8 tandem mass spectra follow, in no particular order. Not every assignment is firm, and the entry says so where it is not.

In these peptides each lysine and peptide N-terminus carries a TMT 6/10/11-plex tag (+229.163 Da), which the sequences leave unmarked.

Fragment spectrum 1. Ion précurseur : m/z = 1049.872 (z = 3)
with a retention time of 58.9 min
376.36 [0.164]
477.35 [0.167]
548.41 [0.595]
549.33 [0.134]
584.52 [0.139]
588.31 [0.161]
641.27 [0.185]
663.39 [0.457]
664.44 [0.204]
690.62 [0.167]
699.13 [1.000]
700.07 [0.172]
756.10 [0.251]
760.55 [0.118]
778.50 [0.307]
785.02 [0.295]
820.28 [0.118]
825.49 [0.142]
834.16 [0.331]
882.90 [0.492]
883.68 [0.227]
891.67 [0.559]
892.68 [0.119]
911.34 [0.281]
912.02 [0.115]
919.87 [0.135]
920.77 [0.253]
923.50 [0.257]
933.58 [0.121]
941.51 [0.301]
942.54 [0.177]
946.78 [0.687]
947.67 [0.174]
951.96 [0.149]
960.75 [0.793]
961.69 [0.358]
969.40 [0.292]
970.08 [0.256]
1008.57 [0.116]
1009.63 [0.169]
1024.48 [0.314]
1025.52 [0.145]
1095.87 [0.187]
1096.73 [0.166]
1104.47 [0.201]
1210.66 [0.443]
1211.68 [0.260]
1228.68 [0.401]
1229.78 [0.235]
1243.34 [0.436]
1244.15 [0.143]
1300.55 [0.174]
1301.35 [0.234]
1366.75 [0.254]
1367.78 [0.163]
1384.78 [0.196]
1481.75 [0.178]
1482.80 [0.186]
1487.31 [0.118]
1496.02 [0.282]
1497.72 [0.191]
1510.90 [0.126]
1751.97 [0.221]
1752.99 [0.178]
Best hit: AFKQYANDNGVDGVWT(-h2o)YDDATK - 0.55 / AFKQYANDNGVD(-h2o)GVWTYDDATK - 0.25 / AFKQYANDNGVDGVWTYD(-h2o)DATK - 0.05
These differ only in where the modification sits.
Fragment assignments under the best match:
y1: 376.36
y2: 477.35
y3: 548.41
y4: 663.39
y5: 778.50
y6: 941.51
y7: 1024.48
y8: 1210.66
y10: 1366.75
y11: 1481.75
y14: 1751.97
b4: 933.58
b6++: 584.52
b8++: 699.13
b9: 1510.90
b9++: 756.10
b11++: 834.16
b12++: 891.67
b13++: 919.87
b16++: 1104.47
b18++: 1243.34
b19++: 1300.55
y6-H2O: 923.50
b14-H2O++: 960.75
a9: 1482.80
y3 M+1: 549.33
y4 M+1: 664.44
y6 M+1: 942.54
y7 M+1: 1025.52
y8 M+1: 1211.68
y10 M+1: 1367.78
y14 M+1: 1752.99

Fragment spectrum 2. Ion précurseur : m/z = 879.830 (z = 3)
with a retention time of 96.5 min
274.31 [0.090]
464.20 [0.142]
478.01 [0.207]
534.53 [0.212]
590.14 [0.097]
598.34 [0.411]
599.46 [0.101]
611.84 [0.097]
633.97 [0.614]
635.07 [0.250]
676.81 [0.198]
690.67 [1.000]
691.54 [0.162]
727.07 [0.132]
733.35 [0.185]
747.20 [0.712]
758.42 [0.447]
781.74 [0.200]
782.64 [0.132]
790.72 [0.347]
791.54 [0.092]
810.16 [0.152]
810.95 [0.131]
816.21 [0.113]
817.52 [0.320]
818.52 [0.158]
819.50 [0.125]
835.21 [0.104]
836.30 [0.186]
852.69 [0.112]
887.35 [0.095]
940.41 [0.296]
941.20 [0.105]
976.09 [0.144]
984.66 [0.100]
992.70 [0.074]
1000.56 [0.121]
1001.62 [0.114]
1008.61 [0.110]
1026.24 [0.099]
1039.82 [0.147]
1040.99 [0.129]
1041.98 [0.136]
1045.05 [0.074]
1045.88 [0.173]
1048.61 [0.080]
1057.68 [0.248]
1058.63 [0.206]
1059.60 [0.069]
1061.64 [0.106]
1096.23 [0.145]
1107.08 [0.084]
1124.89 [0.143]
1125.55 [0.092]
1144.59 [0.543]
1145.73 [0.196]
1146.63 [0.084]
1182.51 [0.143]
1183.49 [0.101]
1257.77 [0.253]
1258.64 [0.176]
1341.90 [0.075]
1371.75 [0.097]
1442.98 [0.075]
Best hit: FGAQLAHIQALISGIEAQLGDVR via the M+1 peak - 0.80
Fragment assignments:
y2: 274.31
y7: 758.42
y8: 887.35
y9: 1000.56
y10: 1057.68
y11: 1144.59
y12: 1257.77
b6: 817.52
b7++: 478.01
b8++: 534.53
b9++: 598.34
b10++: 633.97
b11++: 690.67
b12++: 747.20
b13++: 790.72
b16++: 940.41
b18++: 1039.82
b19++: 1096.23
b20++: 1124.89
b21++: 1182.51
b13-H2O++: 781.74
b14-H2O++: 810.16
b6 M+1: 818.52
y10 M+1: 1058.63
y11 M+1: 1145.73
y12 M+1: 1258.64

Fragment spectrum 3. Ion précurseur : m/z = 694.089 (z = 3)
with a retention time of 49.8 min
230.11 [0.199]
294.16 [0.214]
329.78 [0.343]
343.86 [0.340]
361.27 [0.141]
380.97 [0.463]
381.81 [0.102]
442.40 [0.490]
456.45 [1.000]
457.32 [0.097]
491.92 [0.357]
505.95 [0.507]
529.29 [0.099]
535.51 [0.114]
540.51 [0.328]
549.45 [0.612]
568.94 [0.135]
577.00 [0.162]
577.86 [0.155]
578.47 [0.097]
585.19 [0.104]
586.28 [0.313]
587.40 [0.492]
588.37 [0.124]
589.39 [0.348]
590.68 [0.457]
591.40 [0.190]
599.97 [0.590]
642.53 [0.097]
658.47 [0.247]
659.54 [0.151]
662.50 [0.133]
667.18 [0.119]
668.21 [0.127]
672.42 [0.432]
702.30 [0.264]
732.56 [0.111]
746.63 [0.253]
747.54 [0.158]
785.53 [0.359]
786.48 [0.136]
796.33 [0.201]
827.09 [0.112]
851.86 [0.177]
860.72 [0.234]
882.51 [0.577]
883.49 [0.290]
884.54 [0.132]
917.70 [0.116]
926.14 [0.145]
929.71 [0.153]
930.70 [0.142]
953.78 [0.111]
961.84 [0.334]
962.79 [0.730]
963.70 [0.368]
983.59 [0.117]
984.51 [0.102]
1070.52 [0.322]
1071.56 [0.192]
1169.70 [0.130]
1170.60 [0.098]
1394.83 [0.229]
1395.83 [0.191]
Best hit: KVPQVSTPT(-h2o)LVEVSR - 0.50 / KVPQVST(-h2o)PTLVEVSR - 0.20 / KVPQVS(-h2o)TPTLVEVSR - 0.20
These differ only in where the modification sits.
Fragment assignments under the best match:
y3: 361.27
y5: 589.39
y6: 702.30
y7: 785.53
y8: 882.51
y9: 983.59
y10: 1070.52
y11: 1169.70
y11++: 585.19
y13: 1394.83
b1: 587.40
b1++: 294.16
b2++: 343.86
b4++: 456.45
b5++: 505.95
b6++: 549.45
b7++: 599.97
b10++: 746.63
b11++: 796.33
b12++: 860.72
b14++: 953.78
a2: 658.47
b1 M+1: 588.37
y7 M+1: 786.48
y8 M+1: 883.49
y10 M+1: 1071.56
y11 M+1: 1170.60
y13 M+1: 1395.83

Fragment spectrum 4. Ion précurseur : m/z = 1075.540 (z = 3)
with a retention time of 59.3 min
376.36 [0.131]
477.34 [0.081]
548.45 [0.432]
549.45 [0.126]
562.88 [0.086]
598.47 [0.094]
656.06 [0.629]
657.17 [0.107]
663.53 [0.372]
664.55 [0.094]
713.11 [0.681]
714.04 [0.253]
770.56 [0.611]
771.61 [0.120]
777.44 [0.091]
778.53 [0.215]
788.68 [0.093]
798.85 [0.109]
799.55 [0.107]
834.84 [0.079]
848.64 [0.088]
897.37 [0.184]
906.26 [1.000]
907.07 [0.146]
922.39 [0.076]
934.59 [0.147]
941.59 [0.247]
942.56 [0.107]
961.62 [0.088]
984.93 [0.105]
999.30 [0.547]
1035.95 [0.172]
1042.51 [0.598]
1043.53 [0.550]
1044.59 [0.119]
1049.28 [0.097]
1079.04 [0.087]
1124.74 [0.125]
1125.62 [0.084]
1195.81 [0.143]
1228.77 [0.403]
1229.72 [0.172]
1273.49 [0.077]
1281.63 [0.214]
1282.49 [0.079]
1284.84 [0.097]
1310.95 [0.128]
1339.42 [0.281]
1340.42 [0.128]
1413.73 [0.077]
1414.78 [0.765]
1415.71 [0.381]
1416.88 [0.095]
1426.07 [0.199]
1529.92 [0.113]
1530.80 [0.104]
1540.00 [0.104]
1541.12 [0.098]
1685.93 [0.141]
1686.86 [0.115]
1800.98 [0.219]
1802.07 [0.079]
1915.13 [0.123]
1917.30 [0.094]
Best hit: VFKQYANDN(deam)GVDGEWTYDDATK - 0.65 / VFKQYAN(deam)DNGVDGEWTYDDATK - 0.35
These differ only in where the modification sits.
Fragment assignments under the best match:
y1: 376.36
y2: 477.34
y3: 548.45
y4: 663.53
y5: 778.53
y6: 941.59
y7: 1042.51
y8: 1228.77
y10: 1414.78
y11: 1529.92
y13: 1685.93
y14: 1800.98
b4: 961.62
b5: 1124.74
b5++: 562.88
b6: 1195.81
b6++: 598.47
b8++: 713.11
b9: 1540.00
b9++: 770.56
b11++: 848.64
b12++: 906.26
b13++: 934.59
b14++: 999.30
b18++: 1281.63
b19++: 1339.42
b18-NH3++: 1273.49
y3 M+1: 549.45
y4 M+1: 664.55
y6 M+1: 942.56
b5 M+1: 1125.62
y8 M+1: 1229.72
y10 M+1: 1415.71
y11 M+1: 1530.80
b9 M+1: 1541.12
y13 M+1: 1686.86
y14 M+1: 1802.07

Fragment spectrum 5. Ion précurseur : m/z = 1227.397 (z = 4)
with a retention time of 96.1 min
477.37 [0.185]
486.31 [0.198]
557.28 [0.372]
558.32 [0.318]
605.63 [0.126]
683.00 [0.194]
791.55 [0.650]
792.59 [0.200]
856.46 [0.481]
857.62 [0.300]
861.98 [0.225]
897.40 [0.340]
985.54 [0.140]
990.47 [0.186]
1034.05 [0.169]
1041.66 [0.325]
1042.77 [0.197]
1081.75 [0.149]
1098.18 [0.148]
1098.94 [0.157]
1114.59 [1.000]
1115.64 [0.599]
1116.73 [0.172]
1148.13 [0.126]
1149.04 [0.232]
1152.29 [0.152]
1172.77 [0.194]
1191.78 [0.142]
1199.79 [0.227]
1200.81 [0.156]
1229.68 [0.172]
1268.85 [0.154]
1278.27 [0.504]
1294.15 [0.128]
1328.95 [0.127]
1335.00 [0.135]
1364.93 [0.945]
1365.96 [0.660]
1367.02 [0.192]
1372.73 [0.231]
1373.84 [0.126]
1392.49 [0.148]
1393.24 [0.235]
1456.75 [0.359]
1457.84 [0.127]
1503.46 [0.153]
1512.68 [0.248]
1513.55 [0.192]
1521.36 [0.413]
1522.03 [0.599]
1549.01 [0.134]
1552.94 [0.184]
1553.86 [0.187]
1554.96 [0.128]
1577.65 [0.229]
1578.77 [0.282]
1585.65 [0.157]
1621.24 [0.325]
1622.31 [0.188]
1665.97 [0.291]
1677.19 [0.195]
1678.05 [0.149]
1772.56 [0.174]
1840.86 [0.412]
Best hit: QQAPSDEELPEVLSIEEEVEETESWAKPLIHLWQTK via the M+1 peak - 0.50 / QQAPSDEELPEVLSIEEEVEETESWAKPLIHLWQ(deam)TK - 0.10
Either deamidation, or the instrument picked a heavier isotope.
Fragment assignments under the best match:
y2: 477.37
y4: 791.55
y6: 1041.66
y9: 1364.93
y9++: 683.00
y11++: 897.40
y14++: 1098.18
y20++: 1456.75
y22++: 1577.65
y23++: 1621.24
b2: 486.31
b3: 557.28
b6: 856.46
b7: 985.54
b8: 1114.59
b12: 1552.94
b13: 1665.97
b31+++: 1335.00
b32+++: 1372.73
y4 M+1: 792.59
b6 M+1: 857.62
y6 M+1: 1042.77
b8 M+1: 1115.64
y9 M+1: 1365.96
b12 M+1: 1553.86

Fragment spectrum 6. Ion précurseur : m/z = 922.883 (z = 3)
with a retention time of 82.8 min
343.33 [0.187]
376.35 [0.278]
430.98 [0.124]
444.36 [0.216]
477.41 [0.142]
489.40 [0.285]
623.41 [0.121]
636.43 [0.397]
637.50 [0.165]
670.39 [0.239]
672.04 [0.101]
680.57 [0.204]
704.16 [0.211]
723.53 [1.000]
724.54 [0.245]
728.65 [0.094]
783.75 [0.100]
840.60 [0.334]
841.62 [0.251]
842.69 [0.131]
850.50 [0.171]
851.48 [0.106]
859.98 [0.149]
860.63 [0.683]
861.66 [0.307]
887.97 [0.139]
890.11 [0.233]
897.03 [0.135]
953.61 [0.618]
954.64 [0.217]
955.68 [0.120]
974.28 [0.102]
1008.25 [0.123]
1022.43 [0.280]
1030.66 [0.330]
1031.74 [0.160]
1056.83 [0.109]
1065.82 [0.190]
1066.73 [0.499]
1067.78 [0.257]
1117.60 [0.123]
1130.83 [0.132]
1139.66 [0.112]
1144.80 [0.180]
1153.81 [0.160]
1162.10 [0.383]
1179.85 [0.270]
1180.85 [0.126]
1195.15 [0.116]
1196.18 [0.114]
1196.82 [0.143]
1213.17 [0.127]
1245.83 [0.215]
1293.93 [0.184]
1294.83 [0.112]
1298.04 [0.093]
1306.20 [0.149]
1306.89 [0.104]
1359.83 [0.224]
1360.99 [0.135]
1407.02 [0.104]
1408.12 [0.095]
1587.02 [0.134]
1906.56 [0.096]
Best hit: LTPELGLILNLNTNGLHSFLK via the M+1 peak - 0.85
Fragment assignments:
y1: 376.35
y2: 489.40
y3: 636.43
y4: 723.53
y5: 860.63
y5++: 430.98
y7: 1030.66
y8: 1144.80
y9: 1245.83
y9++: 623.41
y10: 1359.83
y10++: 680.57
y12: 1587.02
y13++: 850.50
y19++: 1162.10
b1: 343.33
b2: 444.36
b4: 670.39
b6: 840.60
b7++: 477.41
b8: 1066.73
b9: 1179.85
b10: 1293.93
b11: 1407.02
b11++: 704.16
b15++: 897.03
b17++: 1022.43
b18++: 1065.82
b18-H2O++: 1056.83
b7 or b16++: 953.61
y3 M+1: 637.50
y4 M+1: 724.54
y5 M+1: 861.66
y7 M+1: 1031.74
b8 M+1: 1067.78
b9 M+1: 1180.85
b10 M+1: 1294.83
y10 M+1: 1360.99
b11 M+1: 1408.12

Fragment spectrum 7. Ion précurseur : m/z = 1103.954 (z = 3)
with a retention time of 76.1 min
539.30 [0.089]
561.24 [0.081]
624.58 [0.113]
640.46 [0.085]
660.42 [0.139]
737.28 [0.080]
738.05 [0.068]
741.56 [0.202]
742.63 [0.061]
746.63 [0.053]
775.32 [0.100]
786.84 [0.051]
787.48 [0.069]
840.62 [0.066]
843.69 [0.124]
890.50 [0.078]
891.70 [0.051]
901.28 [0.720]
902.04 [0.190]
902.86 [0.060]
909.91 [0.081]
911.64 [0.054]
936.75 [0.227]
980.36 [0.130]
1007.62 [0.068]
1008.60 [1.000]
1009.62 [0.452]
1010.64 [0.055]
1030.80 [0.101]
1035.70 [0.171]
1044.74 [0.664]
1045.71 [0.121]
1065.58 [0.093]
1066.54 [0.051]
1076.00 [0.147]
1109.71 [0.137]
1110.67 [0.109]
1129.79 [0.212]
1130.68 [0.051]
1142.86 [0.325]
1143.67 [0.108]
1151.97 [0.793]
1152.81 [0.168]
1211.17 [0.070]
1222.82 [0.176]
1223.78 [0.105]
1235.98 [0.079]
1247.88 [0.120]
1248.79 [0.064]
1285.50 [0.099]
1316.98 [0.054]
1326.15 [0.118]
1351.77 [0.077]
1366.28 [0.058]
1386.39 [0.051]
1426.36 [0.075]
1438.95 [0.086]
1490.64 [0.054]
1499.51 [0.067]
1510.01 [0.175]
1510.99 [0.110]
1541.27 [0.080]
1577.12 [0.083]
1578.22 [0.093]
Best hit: no reliable match

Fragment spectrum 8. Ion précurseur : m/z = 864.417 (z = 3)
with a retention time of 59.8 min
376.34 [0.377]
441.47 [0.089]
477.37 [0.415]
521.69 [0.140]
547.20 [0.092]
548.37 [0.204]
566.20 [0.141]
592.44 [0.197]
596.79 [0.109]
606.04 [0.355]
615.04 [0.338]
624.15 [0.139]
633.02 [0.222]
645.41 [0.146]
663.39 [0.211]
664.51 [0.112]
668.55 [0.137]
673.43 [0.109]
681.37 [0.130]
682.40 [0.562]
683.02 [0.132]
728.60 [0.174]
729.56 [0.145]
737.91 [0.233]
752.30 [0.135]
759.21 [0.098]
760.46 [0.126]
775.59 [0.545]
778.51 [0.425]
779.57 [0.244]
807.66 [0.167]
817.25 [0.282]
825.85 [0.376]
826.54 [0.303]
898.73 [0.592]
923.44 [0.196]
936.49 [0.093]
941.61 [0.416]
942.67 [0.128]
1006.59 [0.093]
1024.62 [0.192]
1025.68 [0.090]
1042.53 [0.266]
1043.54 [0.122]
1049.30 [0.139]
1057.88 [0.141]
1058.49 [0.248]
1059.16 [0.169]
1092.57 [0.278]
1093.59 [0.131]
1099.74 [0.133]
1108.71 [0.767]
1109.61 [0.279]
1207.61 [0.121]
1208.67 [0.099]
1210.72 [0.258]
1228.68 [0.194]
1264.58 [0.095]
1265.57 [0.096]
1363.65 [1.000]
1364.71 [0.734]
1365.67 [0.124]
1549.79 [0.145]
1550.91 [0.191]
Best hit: QYANDN(deam)GVDGVWTYDDATK - 0.85 / QYAN(deam)DNGVDGVWTYDDATK - 0.10
These differ only in where the modification sits.
Fragment assignments under the best match:
y1: 376.34
y2: 477.37
y3: 548.37
y4: 663.39
y5: 778.51
y6: 941.61
y7: 1042.53
y8: 1228.68
y8++: 615.04
b3: 592.44
b6: 936.49
b8: 1092.57
b9: 1207.61
b10: 1264.58
b10++: 633.02
b11: 1363.65
b11++: 682.40
b12: 1549.79
b12++: 775.59
b13++: 825.85
b17++: 1057.88
b18++: 1108.71
y4-H2O: 645.41
y5-H2O: 760.46
b11-H2O++: 673.43
b14-H2O++: 898.73
b18-H2O++: 1099.74
y5 M+1: 779.57
y6 M+1: 942.67
y7 M+1: 1043.54
b8 M+1: 1093.59
b9 M+1: 1208.67
b11 M+1: 1364.71

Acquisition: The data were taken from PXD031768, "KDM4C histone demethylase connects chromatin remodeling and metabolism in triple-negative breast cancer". The sample was obtained from Homo sapiens. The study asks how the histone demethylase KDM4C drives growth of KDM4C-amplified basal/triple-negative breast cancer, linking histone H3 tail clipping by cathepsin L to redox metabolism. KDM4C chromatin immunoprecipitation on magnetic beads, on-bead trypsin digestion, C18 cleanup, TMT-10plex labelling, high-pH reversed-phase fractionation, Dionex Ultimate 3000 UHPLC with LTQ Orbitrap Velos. Conditions of this sample: extract: KDM4C chromatin immunoprecipitation (RIME). The protease here was trypsin. The peptide ions were fragmented by CID; the mass spectrometer was LTQ Orbitrap Velos. Fragment tolerance: 0.5 m/z.